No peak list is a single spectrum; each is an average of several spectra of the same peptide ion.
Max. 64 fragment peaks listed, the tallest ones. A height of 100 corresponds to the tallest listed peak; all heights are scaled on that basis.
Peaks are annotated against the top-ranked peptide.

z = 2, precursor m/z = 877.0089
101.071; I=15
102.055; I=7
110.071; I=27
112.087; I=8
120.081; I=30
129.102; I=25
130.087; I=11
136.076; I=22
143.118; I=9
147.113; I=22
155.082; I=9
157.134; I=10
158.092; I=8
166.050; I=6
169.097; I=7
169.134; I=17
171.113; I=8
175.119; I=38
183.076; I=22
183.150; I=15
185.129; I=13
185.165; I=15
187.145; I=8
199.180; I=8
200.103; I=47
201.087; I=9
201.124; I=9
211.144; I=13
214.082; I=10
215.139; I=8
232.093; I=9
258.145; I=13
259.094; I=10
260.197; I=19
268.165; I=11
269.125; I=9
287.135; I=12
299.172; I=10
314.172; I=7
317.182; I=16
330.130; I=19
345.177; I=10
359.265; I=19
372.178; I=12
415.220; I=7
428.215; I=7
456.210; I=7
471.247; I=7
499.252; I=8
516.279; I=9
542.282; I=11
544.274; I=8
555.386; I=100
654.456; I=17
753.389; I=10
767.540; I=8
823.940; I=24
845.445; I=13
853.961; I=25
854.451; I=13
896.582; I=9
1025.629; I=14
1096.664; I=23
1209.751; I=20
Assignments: 101.071 Imm-Q | 102.055 Imm-E | 129.102 y1-H2O | 130.087 y1-NH3 | 147.113 y1 | 183.076 b2-NH3 | 200.103 b2 | 214.082 internal-SSG-H2O | 232.093 internal-SSG | 258.145 internal-SGI | 260.197 y2 | 269.125 b3-H2O | 287.135 b3 | 314.172 internal-LAE | 330.130 internal-AEE | 345.177 internal-SSGI | 359.265 y3 | 372.178 internal-EEI | 471.247 internal-EEIV | 516.279 a6 | 544.274 b6 | 555.386 y5 | 654.456 y6 | 767.540 y7 | 896.582 y8 | 1025.629 y9 | 1096.664 y10 | 1209.751 y11
Sequences that fit:
1) AQSSGILAEEIVPVVLK (confident, 99%)
Molecular formula: C79H137N19O25; Calculated mass: 1752.0033 Da; Share of listed intensity explained: 52%; Taxon: Escherichia coli; Order not shown by the fragments: A1-Q2, S4-I6, P13-V14

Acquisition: Taxon: Escherichia coli. Fragmentation was done with HCD.